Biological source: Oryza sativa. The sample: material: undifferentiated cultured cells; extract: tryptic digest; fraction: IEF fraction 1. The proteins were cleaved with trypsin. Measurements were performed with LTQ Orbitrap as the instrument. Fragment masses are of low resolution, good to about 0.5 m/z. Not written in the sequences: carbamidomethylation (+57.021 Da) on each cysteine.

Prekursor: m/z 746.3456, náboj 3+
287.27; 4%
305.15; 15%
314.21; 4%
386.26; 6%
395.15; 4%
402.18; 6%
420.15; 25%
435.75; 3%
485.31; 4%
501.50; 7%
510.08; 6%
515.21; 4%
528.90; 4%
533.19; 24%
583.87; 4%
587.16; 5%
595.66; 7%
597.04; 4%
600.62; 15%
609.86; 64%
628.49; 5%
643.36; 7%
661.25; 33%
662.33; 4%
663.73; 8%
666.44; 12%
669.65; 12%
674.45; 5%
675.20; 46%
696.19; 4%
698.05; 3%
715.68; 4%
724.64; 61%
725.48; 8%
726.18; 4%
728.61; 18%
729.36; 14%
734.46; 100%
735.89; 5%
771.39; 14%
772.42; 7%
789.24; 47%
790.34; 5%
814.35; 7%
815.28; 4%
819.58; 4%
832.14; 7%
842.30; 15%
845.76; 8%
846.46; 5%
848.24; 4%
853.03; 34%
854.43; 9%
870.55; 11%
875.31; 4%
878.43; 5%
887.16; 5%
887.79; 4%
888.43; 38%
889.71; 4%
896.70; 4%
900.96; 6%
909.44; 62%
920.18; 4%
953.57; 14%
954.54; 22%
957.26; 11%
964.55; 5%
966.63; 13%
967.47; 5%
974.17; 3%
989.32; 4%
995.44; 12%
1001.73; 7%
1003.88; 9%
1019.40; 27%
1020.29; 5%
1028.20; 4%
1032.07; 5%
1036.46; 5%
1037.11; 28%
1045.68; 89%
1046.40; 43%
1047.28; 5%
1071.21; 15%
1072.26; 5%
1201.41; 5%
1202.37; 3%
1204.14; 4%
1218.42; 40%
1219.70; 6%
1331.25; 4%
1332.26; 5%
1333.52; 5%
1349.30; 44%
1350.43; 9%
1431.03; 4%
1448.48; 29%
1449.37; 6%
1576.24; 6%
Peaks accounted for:
y3: 305.15
b3: 314.21
y4-H2O: 402.18
y4: 420.15
y5-H2O: 515.21
y5: 533.19
y10++: 583.87
b11-H2O++: 600.62
b11++: 609.86
y6: 661.25
y6 iso1: 662.33
b12-H2O++: 666.44
b12++: 675.20
b13++: 724.64
y7-H2O: 771.39
y7-H2O iso1: 772.42
y7: 789.24
y7 iso1: 790.34
y14++: 819.58
b8: 842.30
y15-H2O++: 845.76
b15++: 853.03
y8: 888.43
b16++: 909.44
y17-H2O++: 953.57
b9: 957.26
b17++: 966.63
b18++: 995.44
y18-H2O++: 1003.88
y9: 1019.40
y9 iso1: 1020.29
b19-H2O++: 1037.11
b19++: 1045.68
b10: 1071.21
b10 iso1: 1072.26
b11: 1218.42
b12: 1349.30
b12 iso1: 1350.43
b13: 1448.48
b13 iso1: 1449.37
Peptide call: DPTSQAELDNFMVQQLDGTK
Conf.: 99%
Alternative assignments: none close
Mods: none; Molecular formula: C94H149N25O36S; Precursor mass error: -7.5 ppm; Matched intensity: 65%; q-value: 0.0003; Order taken from the database: D1-T3, S4-A6, E7-L8